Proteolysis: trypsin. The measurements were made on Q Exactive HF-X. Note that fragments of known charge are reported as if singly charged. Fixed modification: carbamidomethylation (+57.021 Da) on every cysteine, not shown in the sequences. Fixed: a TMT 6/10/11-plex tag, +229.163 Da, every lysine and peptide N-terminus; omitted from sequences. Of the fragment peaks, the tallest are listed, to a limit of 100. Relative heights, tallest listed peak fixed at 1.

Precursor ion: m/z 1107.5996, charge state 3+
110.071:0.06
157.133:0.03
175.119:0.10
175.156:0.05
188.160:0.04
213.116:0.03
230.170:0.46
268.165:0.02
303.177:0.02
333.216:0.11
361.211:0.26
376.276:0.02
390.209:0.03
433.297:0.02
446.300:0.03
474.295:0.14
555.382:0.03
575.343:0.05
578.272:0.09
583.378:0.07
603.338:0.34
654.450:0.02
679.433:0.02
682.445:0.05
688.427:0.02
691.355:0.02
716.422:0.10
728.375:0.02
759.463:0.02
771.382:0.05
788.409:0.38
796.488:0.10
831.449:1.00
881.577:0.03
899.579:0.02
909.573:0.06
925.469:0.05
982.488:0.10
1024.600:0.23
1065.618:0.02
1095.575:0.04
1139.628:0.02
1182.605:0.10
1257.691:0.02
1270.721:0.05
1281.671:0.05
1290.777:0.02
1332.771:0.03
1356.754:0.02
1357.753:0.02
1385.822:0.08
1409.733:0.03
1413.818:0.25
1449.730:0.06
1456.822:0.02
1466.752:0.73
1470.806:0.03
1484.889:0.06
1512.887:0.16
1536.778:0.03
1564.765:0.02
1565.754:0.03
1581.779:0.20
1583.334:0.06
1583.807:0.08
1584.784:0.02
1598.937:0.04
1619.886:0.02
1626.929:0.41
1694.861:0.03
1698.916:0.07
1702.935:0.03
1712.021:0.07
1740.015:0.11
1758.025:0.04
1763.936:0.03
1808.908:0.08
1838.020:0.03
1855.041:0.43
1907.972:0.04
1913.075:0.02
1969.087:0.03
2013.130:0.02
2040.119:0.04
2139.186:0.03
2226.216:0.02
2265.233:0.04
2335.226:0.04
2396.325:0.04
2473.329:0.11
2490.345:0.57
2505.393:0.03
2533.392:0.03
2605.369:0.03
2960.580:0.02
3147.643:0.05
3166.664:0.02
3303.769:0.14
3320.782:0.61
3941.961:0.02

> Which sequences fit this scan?
#1 MLEIDPQKVNIN[Deamidated]GGAVSLGHPIGMSGAR [very strong, 99%]

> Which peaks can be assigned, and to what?
immonium H (110.071); y1 (175.119); cleaved tag (230.170); PIG internal (268.165); y3 (303.177); a1 (333.216); b1 (361.211); y4 (390.209); a2 (446.300); b2 (474.295); a3 (575.343); y6 (578.272); PQK internal (583.378); b3 (603.338); PQKV internal (682.445); a4 (688.427); y7 (691.355); b4 (716.422); y8-NH3 (771.382); y8 (788.409); PQKVN internal (796.488); b5 (831.449); PQKVNI internal (909.573); y9 (925.469); y10 (982.488); y11 (1095.575); y12 (1182.605); y13 (1281.671); a8 (1385.822); y15 (1409.733); b8 (1413.818); y16-NH3 (1449.730); y16 (1466.752); a9 (1484.889); b9 (1512.887); y17-NH3 (1564.765); y17 (1581.779); a10 (1598.937); b10 (1626.929); y18 (1694.861); a11 (1712.021); b11 (1740.015); y19 (1808.908); b12-NH3 (1838.020); b12 (1855.041); y20 (1907.972); b14 (1969.087); b15 (2040.119); b16 (2139.186); b17 (2226.216); y21 (2265.233); b19 (2396.325); y23-NH3 (2473.329); y23 (2490.345); a20 (2505.393); b20 (2533.392); y24 (2605.369); y27 (2960.580); precursor (3320.782)

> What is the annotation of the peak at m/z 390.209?
The peak at m/z 390.209 is assigned to y4, which represents the last 4 residues (SGAR), charge 1+.

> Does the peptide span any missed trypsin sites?
1, located after K8.

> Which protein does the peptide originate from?
Acetyl-CoA acetyltransferase, mitochondrial (ACAT1, P24752), residues 366 to 393.

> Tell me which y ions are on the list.
y1, y3, y4, y6, y7, y8, y9, y10, y11, y12, y13, y15, y16, y17, y18, y19, y20, y21, y23, y24 and y27.